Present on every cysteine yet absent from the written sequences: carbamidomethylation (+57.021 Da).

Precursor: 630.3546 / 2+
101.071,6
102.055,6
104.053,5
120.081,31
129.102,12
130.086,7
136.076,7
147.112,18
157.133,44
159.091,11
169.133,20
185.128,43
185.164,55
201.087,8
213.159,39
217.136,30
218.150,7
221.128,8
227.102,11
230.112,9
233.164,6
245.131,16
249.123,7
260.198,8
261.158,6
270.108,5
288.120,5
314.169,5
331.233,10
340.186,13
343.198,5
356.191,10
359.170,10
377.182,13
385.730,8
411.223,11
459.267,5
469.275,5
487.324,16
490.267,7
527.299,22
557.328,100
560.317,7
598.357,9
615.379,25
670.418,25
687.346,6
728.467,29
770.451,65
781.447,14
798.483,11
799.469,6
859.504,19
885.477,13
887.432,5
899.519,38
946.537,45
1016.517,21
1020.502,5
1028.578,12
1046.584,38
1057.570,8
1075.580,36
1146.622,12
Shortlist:
1) LAESMIQNLIK (0.99)
Precursor mass error: -0.7 ppm
Backbone bonds with an ion: 10 of 10
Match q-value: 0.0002
Measured neutral mass: 1258.695 Da
Order taken from the database: none
Peak identities: y1 147.112, y2 260.198, y4 487.324, y5 615.379, y6 728.467, y7 859.504, y8 946.537, y9 1075.580, y10 1146.622, b2 185.128, b3 314.169, b8 887.432, y1-H2O 129.102, y1-NH3 130.086, y5-NH3 598.357, y9-H2O 1057.570, a2 157.133, AES-H2O internal 270.108, AES internal 288.120, IQN internal 356.191, IQNL internal 469.275, immonium Q 101.071, immonium E 102.055, immonium M 104.053

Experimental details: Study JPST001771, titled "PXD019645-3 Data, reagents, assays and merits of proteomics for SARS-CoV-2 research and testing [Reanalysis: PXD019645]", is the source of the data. For digestion, trypsin was used. Mass spectrometer: Orbitrap Fusion Lumos.